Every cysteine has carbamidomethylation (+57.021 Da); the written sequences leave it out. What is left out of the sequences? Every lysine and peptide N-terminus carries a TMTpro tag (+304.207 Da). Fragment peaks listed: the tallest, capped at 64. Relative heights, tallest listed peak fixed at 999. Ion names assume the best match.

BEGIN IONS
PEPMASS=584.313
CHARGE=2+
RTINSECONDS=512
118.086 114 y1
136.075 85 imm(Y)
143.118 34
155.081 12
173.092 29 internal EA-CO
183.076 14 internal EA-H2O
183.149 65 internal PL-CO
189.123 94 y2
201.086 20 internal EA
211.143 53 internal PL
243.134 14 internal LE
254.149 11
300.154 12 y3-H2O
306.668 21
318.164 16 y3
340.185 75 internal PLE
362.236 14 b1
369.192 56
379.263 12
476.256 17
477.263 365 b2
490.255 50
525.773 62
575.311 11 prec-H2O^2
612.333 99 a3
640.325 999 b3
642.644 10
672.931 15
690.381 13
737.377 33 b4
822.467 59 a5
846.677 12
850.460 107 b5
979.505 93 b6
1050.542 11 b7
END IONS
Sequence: GDYPLEAV
How sure: 0.99
Modified residues: only the fixed ones | Formula: C47[13C]7H83N9[15N]2O17 | Monoisotopic mass: 1166.6144 Da | Cleavages seen: 7 of 7 | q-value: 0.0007 | Source protein: Pyruvate kinase PKM (PKM, P14618) | Protein's organism: Homo sapiens | Specificity: one end was not made by the enzyme | Order not shown by the fragments: none

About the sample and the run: Sampled organism(s): Homo sapiens. Sample conditions: run type: fraction series; material: spinal cord tissue; extract: high-pH reversed-phase peptide fraction; fraction: 43. The protein sample was treated with trypsin for digestion. The peptide ions were fragmented by HCD; the mass spectrometer was Orbitrap Astral.